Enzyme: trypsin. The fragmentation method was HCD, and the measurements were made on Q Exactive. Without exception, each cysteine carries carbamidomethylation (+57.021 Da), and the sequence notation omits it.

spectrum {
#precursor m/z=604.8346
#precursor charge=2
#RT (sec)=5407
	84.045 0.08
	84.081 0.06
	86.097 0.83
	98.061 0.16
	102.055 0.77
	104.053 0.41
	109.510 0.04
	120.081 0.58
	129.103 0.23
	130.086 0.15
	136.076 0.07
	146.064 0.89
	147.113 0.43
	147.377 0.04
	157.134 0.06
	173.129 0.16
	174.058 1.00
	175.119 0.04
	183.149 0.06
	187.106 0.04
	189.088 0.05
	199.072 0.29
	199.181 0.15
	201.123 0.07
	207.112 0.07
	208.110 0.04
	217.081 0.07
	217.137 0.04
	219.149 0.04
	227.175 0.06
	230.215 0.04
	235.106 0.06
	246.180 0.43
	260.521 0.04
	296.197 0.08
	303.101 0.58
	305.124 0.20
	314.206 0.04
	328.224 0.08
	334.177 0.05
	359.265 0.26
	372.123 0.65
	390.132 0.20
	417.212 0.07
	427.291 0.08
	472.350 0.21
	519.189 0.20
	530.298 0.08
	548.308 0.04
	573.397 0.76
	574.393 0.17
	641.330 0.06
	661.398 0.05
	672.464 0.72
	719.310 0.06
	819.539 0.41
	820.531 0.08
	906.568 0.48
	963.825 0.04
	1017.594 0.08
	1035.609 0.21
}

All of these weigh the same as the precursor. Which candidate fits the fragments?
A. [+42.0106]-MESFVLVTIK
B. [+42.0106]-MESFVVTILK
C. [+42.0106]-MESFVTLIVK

Best fit: C

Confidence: 99%
Ions assigned:
174.058 → b1
146.064 → a1
86.097 → immonium L/I
102.055 → immonium E
573.397 → y5
672.464 → y6
372.123 → b3-18
120.081 → immonium F
303.101 → b2
906.568 → y8
147.113 → y1
246.180 → y2
104.053 → immonium M
819.539 → y7
199.072 → internal-ES-18
359.265 → y3
129.103 → y1-18
1035.609 → y9
472.350 → y4
519.189 → b4-18
390.132 → b3
173.129 → internal-VT-28
130.086 → y1-17
199.181 → internal-LI-28
84.045 → immonium E-18
1017.594 → y9-18
427.291 → internal-VTLI
328.224 → y6-17^2
296.197 → internal-VTL-18
207.112 → internal-SF-28
201.123 → internal-VT
217.081 → internal-ES
227.175 → internal-LI
719.310 → b6-18
84.081 → immonium K-17
235.106 → internal-SF
189.088 → internal-ES-28
334.177 → internal-SFV
314.206 → internal-VTL